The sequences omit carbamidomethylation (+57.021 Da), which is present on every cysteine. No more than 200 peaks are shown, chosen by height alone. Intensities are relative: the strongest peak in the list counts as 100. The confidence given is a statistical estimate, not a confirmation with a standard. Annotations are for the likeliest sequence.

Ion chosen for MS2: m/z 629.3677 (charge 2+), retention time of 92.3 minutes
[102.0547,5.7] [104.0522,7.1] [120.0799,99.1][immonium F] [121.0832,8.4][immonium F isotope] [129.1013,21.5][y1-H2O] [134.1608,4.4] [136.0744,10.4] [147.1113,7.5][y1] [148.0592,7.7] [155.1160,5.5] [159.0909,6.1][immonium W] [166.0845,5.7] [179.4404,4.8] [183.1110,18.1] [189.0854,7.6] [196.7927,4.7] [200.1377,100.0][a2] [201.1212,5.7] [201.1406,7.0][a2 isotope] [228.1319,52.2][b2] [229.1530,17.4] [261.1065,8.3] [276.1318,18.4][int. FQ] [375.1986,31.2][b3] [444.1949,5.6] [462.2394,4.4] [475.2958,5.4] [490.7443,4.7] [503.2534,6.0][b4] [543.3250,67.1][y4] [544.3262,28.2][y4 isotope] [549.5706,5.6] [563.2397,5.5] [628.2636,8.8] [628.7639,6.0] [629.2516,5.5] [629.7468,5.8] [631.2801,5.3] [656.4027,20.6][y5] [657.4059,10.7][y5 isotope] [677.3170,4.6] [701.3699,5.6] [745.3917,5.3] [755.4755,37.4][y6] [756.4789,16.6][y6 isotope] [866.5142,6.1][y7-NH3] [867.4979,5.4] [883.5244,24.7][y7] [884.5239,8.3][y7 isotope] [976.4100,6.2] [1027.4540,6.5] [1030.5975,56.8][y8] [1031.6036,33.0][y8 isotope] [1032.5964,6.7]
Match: NLFQVLPWLK 99%
Elemental formula: C63H96N14O13; Calculated mass: 1256.7281 Da; Error: -5.8 ppm; Backbone bonds with an ion: 6 of 9; Source protein: Complement factor B (CFB, P00751); Protein's organism: Homo sapiens

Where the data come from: Sample from Homo sapiens. Conditions of this sample: material: tracheal aspirate; clinical group: intubated premature infant with lung injury. Peptides were generated by digestion with trypsin. Which instrument and fragmentation? Q Exactive and HCD.